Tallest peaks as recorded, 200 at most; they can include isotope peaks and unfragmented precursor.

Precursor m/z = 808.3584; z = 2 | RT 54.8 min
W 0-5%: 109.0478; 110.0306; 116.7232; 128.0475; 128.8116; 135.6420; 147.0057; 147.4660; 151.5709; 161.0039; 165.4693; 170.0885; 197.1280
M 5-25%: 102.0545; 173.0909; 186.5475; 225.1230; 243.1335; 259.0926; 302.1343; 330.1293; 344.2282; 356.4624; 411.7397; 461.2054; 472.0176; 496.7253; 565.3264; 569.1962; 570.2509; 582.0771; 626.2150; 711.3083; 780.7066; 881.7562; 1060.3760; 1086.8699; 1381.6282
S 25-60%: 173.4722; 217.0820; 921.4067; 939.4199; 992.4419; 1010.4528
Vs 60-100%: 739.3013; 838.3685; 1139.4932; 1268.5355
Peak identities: 569.1962 = b5; 626.2150 = b6 +G; 739.3013 = b7 +I; 838.3685 = b8 +V; 939.4199 = b9 +T; 1010.4528 = b10 +A; 1139.4932 = b11 +E; 570.2509 = b11++; 1268.5355 = b12 +E; 1381.6282 = b13 +L; 217.0820 = y2-H2O; 921.4067 = b9-H2O; 461.2054 = b9-H2O++; 992.4419 = b10-H2O; 496.7253 = b10-H2O++; 711.3083 = a7; 173.0909 = int TA; 225.1230 = int EL-H2O; 243.1335 = int EL; 259.0926 = int EE; 302.1343 = int TAE; 330.1293 = int AEE; 102.0545 = imm(E)
Best hit: DSNHDGIVTAEELES [0.99]
Precursor error: +0.8 ppm
Explained intensity: 78%
Cleavages seen: 9 of 14
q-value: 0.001
From protein: 45 kDa calcium-binding protein (SDF4, Q9BRK5)
Location: 291-305
Organism: Homo sapiens
Measured neutral mass: 1614.702 Da
Order not fixed by the main ion series: D1-D5, E14-S15

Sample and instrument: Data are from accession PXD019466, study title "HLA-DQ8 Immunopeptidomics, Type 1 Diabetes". The specimen is from Homo sapiens. Peptides presented by HLA-DQ8 were immunopurified from one EBV-transformed B lymphoblastoid cell line to identify linear, spliced and modified peptides. The design is a single sample split into HPLC fractions, with no comparison between conditions. Conditions of this sample: material: B lymphoblastoid cells (EBV-transformed), HLA-DQ8 immunopurified peptides; extract: anti-HLA-DQ immunoaffinity, acid elution. The samples were not digested with a protease. Data were collected on Orbitrap Fusion.